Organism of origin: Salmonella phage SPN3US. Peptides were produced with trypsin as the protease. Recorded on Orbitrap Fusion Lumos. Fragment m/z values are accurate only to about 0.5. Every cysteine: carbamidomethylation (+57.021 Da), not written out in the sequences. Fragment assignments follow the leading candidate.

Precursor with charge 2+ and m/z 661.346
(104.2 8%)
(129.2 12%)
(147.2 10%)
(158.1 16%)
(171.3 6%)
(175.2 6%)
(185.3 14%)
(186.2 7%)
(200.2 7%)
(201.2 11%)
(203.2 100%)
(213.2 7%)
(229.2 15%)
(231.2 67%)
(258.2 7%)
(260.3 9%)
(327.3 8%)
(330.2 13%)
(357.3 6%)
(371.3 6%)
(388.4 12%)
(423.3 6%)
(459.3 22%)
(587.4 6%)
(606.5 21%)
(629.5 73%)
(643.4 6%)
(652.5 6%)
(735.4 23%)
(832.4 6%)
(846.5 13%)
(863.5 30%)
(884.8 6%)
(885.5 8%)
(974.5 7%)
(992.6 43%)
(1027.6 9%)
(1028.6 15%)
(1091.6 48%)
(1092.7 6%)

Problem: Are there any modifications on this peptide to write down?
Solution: No modification to report.

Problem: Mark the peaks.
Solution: [(147.2, "y1"), (260.3, "y2"), (388.4, "y3"), (606.5, "y5"), (735.4, "y6"), (863.5, "y7"), (992.6, "y8"), (1091.6, "y9"), (231.2, "b2"), (330.2, "b3"), (587.4, "b5"), (129.2, "y1-H2O"), (371.3, "y3-NH3"), (423.3, "y7-H2O 2+"), (974.5, "y8-H2O"), (213.2, "b2-H2O"), (203.2, "a2"), (459.3, "b4 or y4"), (846.5, "y7-NH3 or b7-NH3"), (652.5, "p-H2O 2+"), (1092.7, "y9 isotope")]

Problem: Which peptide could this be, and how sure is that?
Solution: MVVEQEFAQIK - 99%

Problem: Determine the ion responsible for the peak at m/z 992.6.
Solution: The ion y8 gives the peak at m/z 992.6; it corresponds to the last 8 residues (EQEFAQIK), charge 1+.

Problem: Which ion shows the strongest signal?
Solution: m/z: 203.2 | Ion: a2 | Description: the first 2 residues (MV), charge 1+, minus CO

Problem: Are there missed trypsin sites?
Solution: No site was missed.